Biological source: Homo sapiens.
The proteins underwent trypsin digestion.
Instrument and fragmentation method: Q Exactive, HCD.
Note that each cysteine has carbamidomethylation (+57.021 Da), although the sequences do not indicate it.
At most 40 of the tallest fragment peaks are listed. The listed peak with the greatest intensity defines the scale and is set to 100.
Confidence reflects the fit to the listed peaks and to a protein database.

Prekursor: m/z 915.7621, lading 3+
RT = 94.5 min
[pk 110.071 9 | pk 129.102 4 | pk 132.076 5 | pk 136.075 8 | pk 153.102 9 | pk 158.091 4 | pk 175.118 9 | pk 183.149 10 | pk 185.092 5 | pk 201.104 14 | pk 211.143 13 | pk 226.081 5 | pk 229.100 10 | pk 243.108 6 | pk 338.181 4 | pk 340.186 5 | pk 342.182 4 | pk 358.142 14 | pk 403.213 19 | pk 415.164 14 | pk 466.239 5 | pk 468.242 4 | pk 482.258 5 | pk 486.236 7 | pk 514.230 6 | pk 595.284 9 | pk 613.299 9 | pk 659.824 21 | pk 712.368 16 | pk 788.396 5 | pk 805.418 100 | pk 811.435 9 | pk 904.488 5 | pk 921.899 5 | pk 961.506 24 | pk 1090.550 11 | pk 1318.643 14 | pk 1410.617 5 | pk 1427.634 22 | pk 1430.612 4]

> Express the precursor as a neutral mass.
2744.264 Da [(m/z − 1.00728) × 3].

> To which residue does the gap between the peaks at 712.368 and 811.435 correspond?
The gap comes to 99.067. The residue that fits is valine (V), residue mass 99.068.

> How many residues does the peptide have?
A total of 24 residues.

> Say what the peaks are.
y1 +R = 175.118; y2 +Y = 338.181; y3 +Q = 466.239; y4 +E = 595.284; y6 +PL = 805.418; y6++ = 403.213; y7 +V = 904.488; y8 +G = 961.506; y9 +E = 1090.550; y11 +PM = 1318.643; y11++ = 659.824; b2 +SP = 185.092; b5 +SPL = 482.258; b6 +M = 613.299; b7 +V = 712.368; b8 +V = 811.435; b13 = 1427.634; y1-NH3 = 158.091; y6-NH3 = 788.396; b13-NH3 = 1410.617; internal PL-CO = 183.149; internal PM-CO = 201.104; internal PL = 211.143; internal PM = 229.100; internal PLE = 340.186; internal PLM = 342.182; internal EPM = 358.142; internal PMEG = 415.164; internal PLEQ = 468.242; internal PMEGV = 514.230; immonium Y = 136.075

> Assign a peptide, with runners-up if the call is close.
SPSPLMVVDNEEEPMEGVPLEQYR (prob. 99%)

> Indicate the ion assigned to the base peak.
The m/z 805.418 peak is y6, meaning the last 6 residues (PLEQYR), charge 1+.

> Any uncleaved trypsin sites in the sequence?
No missed cleavages.

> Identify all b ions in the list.
b2, b5, b6, b7, b8 and b13.